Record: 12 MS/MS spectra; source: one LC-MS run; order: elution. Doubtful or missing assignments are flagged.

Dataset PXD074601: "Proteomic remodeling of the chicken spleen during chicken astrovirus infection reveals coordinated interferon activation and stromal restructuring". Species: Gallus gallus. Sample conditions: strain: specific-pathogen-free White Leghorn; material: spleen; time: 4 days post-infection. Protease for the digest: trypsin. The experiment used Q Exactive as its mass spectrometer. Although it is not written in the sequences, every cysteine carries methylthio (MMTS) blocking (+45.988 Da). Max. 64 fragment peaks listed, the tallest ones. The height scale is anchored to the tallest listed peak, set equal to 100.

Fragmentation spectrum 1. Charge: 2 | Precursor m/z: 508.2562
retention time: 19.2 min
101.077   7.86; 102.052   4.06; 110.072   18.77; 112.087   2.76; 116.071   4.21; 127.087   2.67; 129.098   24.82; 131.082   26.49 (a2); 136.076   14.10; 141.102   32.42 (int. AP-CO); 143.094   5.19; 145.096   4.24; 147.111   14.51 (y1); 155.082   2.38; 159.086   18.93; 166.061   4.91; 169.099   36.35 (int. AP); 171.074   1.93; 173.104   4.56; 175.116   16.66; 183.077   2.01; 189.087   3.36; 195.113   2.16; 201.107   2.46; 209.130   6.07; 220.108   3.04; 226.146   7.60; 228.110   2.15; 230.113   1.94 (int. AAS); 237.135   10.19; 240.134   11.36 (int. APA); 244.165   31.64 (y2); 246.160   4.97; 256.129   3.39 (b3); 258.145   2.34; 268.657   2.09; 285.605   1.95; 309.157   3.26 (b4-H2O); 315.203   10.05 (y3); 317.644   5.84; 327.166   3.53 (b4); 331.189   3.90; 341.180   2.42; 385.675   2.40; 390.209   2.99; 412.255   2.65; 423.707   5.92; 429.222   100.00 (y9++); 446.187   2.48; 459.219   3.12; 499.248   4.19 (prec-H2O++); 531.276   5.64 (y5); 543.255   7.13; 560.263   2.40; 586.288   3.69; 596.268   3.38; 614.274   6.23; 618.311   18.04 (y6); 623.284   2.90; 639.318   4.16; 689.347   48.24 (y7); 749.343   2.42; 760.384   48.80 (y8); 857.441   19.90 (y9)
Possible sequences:
1) SAPAASSEAPK	0.99
Mods: none; Error: -0.3 ppm; Cleavage: one end was not made by the enzyme

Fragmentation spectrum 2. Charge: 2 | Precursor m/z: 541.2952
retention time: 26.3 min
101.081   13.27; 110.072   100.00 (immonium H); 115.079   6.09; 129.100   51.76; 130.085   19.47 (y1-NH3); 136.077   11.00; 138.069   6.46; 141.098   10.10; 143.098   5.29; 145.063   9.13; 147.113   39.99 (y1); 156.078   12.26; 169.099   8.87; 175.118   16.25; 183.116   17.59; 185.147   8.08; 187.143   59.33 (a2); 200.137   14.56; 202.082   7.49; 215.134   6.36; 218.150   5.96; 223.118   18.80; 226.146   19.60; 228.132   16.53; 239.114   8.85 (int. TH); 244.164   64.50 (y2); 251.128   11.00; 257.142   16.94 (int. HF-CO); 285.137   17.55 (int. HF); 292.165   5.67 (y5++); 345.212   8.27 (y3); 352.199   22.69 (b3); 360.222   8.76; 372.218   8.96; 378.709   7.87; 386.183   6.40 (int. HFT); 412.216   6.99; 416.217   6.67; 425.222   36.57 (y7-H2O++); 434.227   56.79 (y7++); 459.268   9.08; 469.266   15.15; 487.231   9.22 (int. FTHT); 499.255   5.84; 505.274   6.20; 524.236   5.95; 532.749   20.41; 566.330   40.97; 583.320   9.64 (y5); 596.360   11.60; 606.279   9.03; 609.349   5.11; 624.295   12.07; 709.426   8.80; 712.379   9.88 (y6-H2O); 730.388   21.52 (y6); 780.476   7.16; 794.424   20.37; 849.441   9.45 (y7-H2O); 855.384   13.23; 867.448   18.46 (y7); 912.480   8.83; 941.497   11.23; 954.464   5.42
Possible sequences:
1) TIHFTHTPK	0.99
Mods: none; Error: +3.9 ppm; Cleavage: one end was not made by the enzyme

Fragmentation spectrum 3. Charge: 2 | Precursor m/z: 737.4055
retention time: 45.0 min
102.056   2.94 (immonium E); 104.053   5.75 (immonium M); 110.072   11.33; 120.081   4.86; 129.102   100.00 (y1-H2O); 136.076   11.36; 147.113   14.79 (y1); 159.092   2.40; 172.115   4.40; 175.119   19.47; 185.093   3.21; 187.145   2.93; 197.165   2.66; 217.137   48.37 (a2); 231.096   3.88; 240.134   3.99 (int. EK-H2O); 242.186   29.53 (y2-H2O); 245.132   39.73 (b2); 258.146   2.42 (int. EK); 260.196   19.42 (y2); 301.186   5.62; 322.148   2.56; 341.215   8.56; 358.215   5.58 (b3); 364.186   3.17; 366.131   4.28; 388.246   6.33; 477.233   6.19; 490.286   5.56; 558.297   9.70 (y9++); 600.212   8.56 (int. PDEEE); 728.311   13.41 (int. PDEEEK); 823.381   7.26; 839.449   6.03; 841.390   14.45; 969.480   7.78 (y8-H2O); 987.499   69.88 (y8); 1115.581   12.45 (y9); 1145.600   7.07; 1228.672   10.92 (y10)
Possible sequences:
1) MILKPDEEEKIK selected as M+1	0.85
Mods: none

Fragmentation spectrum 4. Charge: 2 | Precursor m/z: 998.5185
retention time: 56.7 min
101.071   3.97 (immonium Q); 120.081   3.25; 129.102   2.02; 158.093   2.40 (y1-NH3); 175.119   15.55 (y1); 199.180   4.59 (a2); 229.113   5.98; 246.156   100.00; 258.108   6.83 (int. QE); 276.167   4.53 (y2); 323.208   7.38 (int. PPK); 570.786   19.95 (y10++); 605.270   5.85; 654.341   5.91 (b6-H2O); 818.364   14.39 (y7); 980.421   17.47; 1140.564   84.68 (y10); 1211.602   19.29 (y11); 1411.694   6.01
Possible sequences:
1) IIQETSLAPPKPSENN[Deamidated]TR	0.55
2) IIQETSLAPPKPSEN[Deamidated]NTR	0.30
Too few site-determining ions to place the modification firmly.

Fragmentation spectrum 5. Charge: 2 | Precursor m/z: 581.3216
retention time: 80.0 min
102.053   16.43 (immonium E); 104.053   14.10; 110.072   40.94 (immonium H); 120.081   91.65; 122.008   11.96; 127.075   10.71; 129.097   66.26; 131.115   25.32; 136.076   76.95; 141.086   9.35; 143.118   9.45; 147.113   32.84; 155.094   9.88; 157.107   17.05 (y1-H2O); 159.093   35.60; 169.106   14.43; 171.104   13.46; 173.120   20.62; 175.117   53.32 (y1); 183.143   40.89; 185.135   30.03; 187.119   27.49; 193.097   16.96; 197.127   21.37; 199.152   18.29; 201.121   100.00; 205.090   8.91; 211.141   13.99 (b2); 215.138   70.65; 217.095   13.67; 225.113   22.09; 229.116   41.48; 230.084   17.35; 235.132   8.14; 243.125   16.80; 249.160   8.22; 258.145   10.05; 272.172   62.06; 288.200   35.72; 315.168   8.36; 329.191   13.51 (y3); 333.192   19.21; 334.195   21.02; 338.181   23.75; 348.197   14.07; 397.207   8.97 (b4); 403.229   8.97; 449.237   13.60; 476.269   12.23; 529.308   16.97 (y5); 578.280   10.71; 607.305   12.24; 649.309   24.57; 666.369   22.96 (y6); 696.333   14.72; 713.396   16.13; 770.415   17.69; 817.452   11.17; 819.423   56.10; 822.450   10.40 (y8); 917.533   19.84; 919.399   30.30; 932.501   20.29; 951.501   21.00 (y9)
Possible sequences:
1) PIEGVHSIPGR	0.85
Mods: none; Error: -1.3 ppm; Cleavage: one end was not made by the enzyme

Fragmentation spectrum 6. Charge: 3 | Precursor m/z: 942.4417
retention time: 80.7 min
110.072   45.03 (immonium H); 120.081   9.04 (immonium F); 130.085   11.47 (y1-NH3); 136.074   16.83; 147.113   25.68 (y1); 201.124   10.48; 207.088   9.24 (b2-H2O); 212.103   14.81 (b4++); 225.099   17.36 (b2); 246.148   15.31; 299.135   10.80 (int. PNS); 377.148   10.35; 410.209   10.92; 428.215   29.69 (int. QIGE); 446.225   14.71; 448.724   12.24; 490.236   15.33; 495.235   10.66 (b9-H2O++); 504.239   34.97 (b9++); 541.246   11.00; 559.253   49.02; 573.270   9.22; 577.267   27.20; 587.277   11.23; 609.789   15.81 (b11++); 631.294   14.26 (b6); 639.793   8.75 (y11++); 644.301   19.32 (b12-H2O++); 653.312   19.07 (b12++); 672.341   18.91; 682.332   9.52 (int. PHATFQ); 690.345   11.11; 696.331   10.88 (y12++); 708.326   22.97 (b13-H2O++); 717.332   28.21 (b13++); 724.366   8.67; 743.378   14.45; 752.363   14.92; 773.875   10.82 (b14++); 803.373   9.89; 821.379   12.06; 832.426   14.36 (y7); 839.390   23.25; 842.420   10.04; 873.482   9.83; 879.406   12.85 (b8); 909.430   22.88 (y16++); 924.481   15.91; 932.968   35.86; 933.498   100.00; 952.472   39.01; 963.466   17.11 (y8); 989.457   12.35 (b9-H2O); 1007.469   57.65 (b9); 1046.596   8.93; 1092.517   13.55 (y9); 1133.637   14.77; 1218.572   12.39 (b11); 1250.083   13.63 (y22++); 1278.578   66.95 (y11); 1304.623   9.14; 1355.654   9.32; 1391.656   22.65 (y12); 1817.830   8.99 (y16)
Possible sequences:
1) HSTPHATFQPNSQIGEEMSHNSFIK selected as M+1	0.99
Mods: none

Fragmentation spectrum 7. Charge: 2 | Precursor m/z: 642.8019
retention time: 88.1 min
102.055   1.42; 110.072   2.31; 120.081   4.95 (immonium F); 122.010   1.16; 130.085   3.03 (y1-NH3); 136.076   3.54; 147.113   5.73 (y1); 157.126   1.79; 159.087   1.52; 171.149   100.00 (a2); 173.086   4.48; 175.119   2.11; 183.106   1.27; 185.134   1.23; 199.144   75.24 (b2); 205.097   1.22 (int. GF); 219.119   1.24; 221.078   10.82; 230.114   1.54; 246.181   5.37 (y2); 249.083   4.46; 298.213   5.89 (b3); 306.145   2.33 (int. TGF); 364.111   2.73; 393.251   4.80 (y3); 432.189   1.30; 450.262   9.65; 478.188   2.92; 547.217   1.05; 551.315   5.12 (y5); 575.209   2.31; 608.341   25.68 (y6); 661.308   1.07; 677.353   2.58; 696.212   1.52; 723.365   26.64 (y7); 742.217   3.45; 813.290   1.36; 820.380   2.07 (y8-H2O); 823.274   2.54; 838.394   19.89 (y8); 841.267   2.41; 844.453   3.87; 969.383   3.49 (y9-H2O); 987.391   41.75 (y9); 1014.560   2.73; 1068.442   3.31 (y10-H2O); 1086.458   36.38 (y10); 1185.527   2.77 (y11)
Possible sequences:
1) VVVCDN[Deamidated]GTGFVK	0.99
Mods: deamidation on N6; Error: +0.2 ppm

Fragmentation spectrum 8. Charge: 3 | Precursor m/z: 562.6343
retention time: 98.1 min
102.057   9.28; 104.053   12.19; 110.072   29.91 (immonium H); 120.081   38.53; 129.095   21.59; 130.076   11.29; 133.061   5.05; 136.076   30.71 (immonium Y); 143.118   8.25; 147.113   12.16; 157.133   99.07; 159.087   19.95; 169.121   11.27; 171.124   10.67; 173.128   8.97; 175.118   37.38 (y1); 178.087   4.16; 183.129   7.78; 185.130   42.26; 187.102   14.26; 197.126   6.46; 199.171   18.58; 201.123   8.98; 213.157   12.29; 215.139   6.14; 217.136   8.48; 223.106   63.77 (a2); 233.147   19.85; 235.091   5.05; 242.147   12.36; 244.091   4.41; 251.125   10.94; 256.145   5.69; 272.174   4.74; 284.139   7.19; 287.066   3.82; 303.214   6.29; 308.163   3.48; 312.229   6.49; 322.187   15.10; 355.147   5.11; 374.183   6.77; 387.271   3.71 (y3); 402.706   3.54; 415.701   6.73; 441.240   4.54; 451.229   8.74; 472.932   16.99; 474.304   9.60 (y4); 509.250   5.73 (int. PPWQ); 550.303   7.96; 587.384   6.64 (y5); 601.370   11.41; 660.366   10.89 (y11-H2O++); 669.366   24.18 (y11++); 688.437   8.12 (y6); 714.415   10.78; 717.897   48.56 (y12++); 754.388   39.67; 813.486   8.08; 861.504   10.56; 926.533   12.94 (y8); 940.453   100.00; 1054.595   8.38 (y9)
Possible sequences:
1) SYPPWQHTTLSVLR selected as M+1	0.99
Mods: none

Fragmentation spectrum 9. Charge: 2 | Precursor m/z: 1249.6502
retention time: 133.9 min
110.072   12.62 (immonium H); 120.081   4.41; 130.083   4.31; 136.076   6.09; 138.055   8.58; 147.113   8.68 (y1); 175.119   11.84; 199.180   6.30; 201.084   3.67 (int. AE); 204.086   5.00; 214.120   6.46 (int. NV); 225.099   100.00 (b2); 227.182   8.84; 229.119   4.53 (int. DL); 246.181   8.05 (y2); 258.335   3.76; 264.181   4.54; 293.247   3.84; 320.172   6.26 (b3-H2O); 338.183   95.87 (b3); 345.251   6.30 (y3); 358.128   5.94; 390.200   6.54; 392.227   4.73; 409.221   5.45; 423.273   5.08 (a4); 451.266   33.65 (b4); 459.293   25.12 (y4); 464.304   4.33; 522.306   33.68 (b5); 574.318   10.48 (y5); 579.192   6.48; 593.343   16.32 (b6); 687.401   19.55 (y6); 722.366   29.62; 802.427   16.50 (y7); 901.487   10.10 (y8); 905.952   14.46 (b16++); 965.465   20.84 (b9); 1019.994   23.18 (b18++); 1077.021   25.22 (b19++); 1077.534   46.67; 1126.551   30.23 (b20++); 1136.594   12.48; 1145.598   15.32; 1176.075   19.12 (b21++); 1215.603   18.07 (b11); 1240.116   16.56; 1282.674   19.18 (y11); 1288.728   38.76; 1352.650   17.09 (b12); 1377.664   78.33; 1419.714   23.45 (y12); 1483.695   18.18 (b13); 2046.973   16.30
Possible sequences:
1) SHIIAAEENLHHMIVDLDNVVK selected as M+1	0.99
Mods: none

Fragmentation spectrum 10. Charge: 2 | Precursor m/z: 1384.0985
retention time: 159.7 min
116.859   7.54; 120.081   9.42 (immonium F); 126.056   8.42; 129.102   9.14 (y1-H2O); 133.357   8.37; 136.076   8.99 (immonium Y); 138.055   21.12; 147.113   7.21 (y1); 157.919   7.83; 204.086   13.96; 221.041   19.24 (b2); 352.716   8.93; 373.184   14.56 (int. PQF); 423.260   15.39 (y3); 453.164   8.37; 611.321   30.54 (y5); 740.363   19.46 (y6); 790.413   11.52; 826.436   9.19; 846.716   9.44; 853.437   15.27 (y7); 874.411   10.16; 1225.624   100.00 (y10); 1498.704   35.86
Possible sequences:
1) ACVEN[Deamidated]GASCIDISGEPQFLEGMYLK	0.45
2) ACVENGASCIDISGEPQFLEGMYLK selected as M+1	0.45
Either deamidation, or the instrument picked a heavier isotope.

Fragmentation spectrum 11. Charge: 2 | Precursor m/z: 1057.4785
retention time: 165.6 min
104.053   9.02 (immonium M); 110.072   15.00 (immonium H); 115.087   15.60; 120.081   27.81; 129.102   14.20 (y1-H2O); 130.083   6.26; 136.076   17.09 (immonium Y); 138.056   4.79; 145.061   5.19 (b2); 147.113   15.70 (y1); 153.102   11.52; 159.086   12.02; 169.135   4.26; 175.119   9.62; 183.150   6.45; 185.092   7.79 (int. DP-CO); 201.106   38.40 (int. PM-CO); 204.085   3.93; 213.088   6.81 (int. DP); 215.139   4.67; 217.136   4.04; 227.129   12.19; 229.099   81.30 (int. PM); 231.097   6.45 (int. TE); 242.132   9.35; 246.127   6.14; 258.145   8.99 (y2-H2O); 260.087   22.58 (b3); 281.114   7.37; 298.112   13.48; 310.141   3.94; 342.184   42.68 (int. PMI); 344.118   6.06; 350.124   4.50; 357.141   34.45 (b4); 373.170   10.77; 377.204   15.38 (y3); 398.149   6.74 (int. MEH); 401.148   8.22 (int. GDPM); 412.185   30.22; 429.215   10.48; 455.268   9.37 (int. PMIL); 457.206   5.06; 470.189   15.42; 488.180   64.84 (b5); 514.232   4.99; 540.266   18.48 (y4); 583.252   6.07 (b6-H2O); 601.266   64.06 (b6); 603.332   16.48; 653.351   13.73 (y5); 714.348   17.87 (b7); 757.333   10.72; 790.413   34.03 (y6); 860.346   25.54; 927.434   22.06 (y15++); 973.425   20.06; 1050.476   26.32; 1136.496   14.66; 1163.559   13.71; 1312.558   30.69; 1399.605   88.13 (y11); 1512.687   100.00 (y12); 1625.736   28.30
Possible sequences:
1) SGDPMILSCLMEHLYTEK selected as M+1	0.99
Mods: only the fixed ones

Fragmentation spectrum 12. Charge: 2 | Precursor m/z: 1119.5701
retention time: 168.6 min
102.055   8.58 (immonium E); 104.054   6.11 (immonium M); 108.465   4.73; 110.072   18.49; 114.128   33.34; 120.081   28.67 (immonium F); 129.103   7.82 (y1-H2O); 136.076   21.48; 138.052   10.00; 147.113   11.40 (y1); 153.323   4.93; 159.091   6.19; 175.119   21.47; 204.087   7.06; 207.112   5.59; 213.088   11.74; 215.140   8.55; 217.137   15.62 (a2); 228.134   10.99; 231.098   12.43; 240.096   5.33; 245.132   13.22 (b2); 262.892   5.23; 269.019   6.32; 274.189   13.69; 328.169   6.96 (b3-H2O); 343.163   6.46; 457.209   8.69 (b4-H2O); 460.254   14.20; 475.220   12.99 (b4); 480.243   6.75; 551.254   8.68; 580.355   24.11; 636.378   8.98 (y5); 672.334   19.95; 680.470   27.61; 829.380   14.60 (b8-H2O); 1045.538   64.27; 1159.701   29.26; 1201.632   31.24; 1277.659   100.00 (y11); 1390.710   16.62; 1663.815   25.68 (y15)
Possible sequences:
1) MLTEVGSEIPDMNAITQFLK selected as M+1	0.90
Mods: none